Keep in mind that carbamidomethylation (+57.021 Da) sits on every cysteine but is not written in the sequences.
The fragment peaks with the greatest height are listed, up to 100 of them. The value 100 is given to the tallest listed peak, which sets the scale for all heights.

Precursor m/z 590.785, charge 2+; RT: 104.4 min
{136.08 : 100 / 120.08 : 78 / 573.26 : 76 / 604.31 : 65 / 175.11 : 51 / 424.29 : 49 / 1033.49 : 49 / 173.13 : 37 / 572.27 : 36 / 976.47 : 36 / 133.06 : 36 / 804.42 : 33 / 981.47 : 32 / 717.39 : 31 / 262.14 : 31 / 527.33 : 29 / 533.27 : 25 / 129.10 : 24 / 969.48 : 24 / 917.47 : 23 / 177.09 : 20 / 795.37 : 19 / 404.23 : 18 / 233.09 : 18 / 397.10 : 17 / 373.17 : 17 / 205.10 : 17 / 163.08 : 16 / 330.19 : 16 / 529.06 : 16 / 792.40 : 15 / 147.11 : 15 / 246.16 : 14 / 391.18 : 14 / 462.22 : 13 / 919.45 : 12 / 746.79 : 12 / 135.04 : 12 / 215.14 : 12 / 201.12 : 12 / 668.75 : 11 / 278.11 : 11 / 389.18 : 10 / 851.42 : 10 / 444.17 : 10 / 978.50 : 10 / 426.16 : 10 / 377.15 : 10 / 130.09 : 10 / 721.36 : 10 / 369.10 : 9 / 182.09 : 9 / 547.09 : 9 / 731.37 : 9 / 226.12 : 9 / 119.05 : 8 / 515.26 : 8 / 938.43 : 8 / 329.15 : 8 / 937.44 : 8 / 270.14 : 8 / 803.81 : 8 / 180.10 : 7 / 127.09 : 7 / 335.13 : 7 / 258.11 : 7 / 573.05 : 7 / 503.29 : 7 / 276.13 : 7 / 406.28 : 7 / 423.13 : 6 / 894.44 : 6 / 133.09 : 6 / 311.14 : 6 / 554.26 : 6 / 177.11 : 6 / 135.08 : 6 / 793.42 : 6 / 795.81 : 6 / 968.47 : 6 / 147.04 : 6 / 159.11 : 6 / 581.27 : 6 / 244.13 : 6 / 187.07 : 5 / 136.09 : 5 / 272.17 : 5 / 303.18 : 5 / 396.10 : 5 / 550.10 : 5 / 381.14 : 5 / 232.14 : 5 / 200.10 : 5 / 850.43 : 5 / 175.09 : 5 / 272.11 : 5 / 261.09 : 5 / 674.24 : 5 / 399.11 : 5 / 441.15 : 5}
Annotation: y2 303.18, y3 404.23, y4 533.27, y5 604.31, y6 717.39, y7 804.42, y8 919.45, y9 976.47, y10 1033.49, b2 205.10, b4 377.15, y4-H2O 515.26, int. GDSL 373.17, imm(F) 120.08
Top candidate: FGGDSLAETQR
Estimated confidence: 99%
Mods: none | Molecular formula: C49H77N15O19 | Monoisotopic mass: 1179.5520 Da | Intensity explained: 25% | Backbone bonds with an ion: 9 of 10 | Organism: Mycobacterium tuberculosis | Neutral mass: 1179.555 Da

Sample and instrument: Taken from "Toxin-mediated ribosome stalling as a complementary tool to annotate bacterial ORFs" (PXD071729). Source organism: Mycobacterium tuberculosis H37Rv. Digest: trypsin. Acquired on Orbitrap Eclipse.